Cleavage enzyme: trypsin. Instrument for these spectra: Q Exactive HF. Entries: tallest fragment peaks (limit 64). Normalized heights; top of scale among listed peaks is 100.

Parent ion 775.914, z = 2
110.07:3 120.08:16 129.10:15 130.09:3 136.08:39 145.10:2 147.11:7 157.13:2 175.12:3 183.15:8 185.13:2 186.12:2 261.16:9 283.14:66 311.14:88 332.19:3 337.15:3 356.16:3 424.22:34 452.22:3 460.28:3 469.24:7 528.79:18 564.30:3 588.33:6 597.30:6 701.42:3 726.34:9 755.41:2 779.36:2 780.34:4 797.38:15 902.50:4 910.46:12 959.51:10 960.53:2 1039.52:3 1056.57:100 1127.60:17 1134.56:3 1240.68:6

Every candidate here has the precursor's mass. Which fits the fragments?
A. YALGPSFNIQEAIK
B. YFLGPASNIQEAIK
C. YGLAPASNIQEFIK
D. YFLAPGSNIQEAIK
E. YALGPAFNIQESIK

Option D.

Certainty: 99%
Peak annotations:
120.08: immonium F
129.10: y1-H2O
130.09: y1-NH3
136.08: immonium Y
147.11: y1
157.13: int(LA-CO)
185.13: int(LA)
261.16: int(FL)
283.14: a2
311.14: b2
332.19: int(FLA)
356.16: int(PGSN)
424.22: b3
460.28: y4
469.24: int(PGSNI)
528.79: y10²⁺
564.30: y11²⁺
588.33: y5
597.30: int(PGSNIQ)
701.42: y6
902.50: y8
959.51: y9
1056.57: y10
1127.60: y11
1240.68: y12